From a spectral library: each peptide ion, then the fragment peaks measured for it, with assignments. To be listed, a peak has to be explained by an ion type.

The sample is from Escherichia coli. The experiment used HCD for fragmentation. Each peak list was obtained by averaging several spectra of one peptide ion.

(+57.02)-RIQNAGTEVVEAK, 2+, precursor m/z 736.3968
218.150/100.0 = y2
927.464/81.2 = b8
1026.530/52.4 = b9
1254.642/49.6 = b11
147.113/49.4 = y1
129.102/48.3 = y1-H2O
329.181/39.0 = y3-H2O
1125.600/35.3 = b10
347.192/35.2 = y3
130.086/26.4 = y1-NH3
446.260/26.2 = y4
1325.685/22.6 = b12
1097.603/20.7 = a10
200.139/15.1 = y2-H2O
229.118/14.1 = int. EV
102.055/13.8 = Imm-E
545.330/10.9 = y5
455.230/10.0 = b8-H2O 2+
697.375/9.6 = b6
640.352/9.1 = b5
798.421/7.9 = b7
1226.654/7.0 = a11
201.123/5.3 = y2-NH3
199.144/4.6 = int. VV
455.269/3.6 = b3
Confidence: 98%